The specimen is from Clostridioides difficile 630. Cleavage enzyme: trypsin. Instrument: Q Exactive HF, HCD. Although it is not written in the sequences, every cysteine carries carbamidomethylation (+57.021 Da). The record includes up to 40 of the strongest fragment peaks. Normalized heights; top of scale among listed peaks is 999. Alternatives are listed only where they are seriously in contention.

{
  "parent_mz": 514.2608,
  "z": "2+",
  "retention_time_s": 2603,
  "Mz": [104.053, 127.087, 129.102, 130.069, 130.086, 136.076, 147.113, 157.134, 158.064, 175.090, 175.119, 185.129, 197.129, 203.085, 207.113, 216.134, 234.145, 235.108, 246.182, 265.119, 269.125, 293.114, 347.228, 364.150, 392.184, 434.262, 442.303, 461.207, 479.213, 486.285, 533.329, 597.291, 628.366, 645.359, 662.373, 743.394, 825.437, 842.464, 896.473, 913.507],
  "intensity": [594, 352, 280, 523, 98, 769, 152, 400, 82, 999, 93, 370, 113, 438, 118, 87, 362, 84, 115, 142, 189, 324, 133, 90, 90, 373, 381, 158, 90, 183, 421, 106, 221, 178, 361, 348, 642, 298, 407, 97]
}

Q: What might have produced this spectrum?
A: MAYEVSISK
Assignment confidence: 0.99
Other candidates: none in contention

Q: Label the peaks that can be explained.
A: 104.053 [imm(M)], 129.102 [y1-H2O], 130.086 [y1-NH3], 136.076 [imm(Y)], 147.113 [y1], 175.090 [a2], 203.085 [b2], 207.113 [int(AY-CO)], 216.134 [y2-H2O], 234.145 [y2], 235.108 [int(AY)], 265.119 [int(YE-CO)], 293.114 [int(YE)], 347.228 [y3], 364.150 [int(AYE)], 392.184 [int(YEV)], 434.262 [y4], 479.213 [int(YEVS)], 533.329 [y5], 662.373 [y6], 825.437 [y7], 896.473 [y8]